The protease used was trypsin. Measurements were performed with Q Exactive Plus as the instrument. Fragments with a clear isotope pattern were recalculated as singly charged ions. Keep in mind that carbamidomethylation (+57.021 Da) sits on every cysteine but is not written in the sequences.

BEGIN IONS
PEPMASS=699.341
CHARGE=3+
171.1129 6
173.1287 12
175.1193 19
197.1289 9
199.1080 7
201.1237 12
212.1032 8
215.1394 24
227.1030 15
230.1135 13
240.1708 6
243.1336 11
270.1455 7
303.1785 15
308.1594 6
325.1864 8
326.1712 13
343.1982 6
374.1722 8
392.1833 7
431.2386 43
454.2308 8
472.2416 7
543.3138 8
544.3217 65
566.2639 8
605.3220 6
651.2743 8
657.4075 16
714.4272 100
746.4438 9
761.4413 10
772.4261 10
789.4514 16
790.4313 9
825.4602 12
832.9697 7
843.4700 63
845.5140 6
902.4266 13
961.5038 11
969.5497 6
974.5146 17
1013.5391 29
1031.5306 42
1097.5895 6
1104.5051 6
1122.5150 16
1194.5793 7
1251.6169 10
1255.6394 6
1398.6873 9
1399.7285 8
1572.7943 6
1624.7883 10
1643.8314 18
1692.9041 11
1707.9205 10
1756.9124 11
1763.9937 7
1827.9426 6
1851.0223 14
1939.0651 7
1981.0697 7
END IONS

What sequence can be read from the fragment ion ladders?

The precursor sits at m/z 699.341 with charge 3+, so the neutral mass is 2095.001 Da.

Stepping through the y ions from the C-terminus, beginning from water plus a proton (19.018):
y1 175.1193: +156.1015 = R
y2 303.1785: +128.0592 = Q
y3 431.2386: +128.0601 = Q
y4 544.3217: +113.0831 = L/I
y5 657.4075: +113.0858 = L/I
y6 714.4272: +57.0197 = G
y7 843.4700: +129.0428 = E
y8 974.5146: +131.0446 = M
y9 1031.5306: +57.0160 = G
y11 1251.6169: +220.0863 = a gap, perhaps G + Y
y12 1398.6873: +147.0704 = F
y14 1624.7883: +226.1010 = a gap, perhaps E + P
The gap from the last y ion to the whole peptide (MH+) is 471.22, which corresponds to a gap, left open

Start at 1.007 (a proton) and follow the b series from the N-terminus:
b2 243.1336: +242.1263 = a gap, perhaps E + L/I, or K + N
b4 472.2416: +229.1080 = a gap, perhaps Q + T
b 902.4266: +430.1850 = a gap, left open
b 1122.5150: +220.0884 = a gap, perhaps G + Y

b 902.4266 plus y 1251.6169 differs from the neutral mass plus two protons by 57.03 = G
b 902.4266 plus y 1031.5306 differs from the neutral mass plus two protons by 163.06 = Y

Reading, N- to C-terminus: <gap 242.1263><gap 229.1080><gap 226.1010>FGYGMEGLLQQR (unresolved stretches are given as masses). I and L are not distinguished.

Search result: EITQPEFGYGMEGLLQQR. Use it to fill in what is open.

The gap of 242.1263 is EI, calculated 242.127.
The gap of 229.1080 is TQ, calculated 229.106.
The gap of 226.1010 is PE, calculated 226.095.
Peptide mass: 2095.004 Da (calculated).

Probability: 99%
Peak annotations: {"175.1193": "y1+", "303.1785": "y2+", "431.2386": "y3+", "544.3217": "y4+", "657.4075": "y5+", "714.4272": "y6+", "843.4700": "y7+", "974.5146": "y8+", "1031.5306": "y9+", "1251.6169": "y11+", "1398.6873": "y12+", "1624.7883": "y14+", "243.1336": "b2+", "472.2416": "b4+", "902.4266": "b8+", "1122.5150": "b10+", "825.4602": "y7-H2O+", "326.1712": "b3-H2O+", "454.2308": "b4-H2O+", "1104.5051": "b10-H2O+", "215.1394": "a2+", "171.1129": "internal-GL", "199.1080": "internal-PE-CO", "212.1032": "internal-TQ-H2O", "227.1030": "internal-PE", "230.1135": "internal-TQ", "325.1864": "internal-ITQ-H2O", "343.1982": "internal-ITQ", "374.1722": "internal-PEF", "651.2743": "internal-PEFGYG"}